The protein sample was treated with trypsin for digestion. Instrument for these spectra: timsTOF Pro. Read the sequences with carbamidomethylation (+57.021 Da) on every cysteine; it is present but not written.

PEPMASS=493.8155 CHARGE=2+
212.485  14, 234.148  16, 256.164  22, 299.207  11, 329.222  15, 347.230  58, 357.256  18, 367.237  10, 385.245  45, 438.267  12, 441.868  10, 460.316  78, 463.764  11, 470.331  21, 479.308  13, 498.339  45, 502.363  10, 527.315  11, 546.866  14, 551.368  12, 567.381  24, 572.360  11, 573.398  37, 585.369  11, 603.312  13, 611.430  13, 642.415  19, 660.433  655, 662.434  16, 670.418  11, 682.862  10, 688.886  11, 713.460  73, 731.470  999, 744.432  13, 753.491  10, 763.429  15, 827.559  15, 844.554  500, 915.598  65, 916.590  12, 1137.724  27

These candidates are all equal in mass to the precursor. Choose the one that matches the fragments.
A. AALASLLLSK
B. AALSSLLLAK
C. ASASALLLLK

A; AALASLLLSK.

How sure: very strong, 99%
Ion assignments: y2 234.148; b3 256.164; y3-H2O 329.222; y3 347.230; int(LASL) 385.245; y4 460.316; b6 527.315; y5 573.398; y6-H2O 642.415; y6 660.433; y7-H2O 713.460; y7 731.470; b8 753.491; y8 844.554; y9 915.598